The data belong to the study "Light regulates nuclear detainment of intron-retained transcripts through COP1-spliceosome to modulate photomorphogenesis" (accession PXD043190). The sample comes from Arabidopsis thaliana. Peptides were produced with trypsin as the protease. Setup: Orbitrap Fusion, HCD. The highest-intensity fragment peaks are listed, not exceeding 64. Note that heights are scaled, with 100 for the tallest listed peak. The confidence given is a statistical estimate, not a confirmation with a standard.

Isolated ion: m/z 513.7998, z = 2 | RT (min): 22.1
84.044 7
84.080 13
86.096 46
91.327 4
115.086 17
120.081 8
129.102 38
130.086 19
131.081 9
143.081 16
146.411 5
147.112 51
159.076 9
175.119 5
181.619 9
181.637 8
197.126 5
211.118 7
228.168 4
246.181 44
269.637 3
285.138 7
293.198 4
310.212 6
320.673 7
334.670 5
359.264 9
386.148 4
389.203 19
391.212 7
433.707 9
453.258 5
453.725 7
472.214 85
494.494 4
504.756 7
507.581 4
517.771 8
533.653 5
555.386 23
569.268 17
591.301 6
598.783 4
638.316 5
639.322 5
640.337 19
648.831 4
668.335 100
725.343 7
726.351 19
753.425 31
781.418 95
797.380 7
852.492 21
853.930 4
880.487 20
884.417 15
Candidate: AREDPVIVK, probability 0.95
PTMs: none; Error: -1.8 ppm; Intensity explained: 73%; Backbone bonds with an ion: 5 of 8; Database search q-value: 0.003; Measured neutral mass: 1025.585 Da; Order not shown by the fragments: A1-D4
Matched peaks: imm(E-H2O) at 84.044, imm(K-NH3) at 84.080, imm(L/I) at 86.096, y1-H2O+ at 129.102, y1-NH3+ at 130.086, y1+ at 147.112, internal PV at 197.126, b2-NH3+ at 211.118, y2-H2O+ at 228.168, y2+ at 246.181, b5++ at 285.138, internal PVI at 310.212, b6++ at 334.670, y3+ at 359.264, b7++ at 391.212, b4+ at 472.214, y5+ at 555.386, b5+ at 569.268, a6+ at 640.337, b6+ at 668.335, a7+ at 753.425, b7+ at 781.418, a8+ at 852.492, b8+ at 880.487